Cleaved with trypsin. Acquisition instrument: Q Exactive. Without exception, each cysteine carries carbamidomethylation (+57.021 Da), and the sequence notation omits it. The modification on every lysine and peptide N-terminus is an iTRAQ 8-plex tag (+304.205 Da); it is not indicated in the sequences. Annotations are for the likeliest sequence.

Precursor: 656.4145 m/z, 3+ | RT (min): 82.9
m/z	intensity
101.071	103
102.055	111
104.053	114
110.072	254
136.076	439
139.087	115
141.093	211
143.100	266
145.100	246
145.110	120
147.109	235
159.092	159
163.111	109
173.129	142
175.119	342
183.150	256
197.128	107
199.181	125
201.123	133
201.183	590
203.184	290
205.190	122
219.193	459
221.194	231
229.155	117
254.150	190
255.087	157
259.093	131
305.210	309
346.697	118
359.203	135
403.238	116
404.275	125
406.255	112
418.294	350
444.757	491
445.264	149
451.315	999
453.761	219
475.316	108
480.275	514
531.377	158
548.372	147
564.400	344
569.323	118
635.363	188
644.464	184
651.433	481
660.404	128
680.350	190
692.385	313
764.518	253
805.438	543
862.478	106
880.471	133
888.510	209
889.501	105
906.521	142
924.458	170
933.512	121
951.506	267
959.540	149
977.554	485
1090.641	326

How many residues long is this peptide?
Residues: 13.

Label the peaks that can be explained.
451.315  y1 +K
564.400  y2 +L
651.433  y3 +S
764.518  y4 +L
406.255  b1 +T
635.363  b3 +TQ
692.385  b4 +G
906.521  b6 +LT
977.554  b7 +A
1090.641  b8 +L
888.510  b6-18
889.501  b6-17
959.540  b7-18
101.071  Imm-Q
305.210  cleaved tag

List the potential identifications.
TTQGLTALLLSLK
Conf.: 0.99

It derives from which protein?
Vacuolar protein sorting-associated protein 45 (VPS45, Q9NRW7), residues 158 to 170.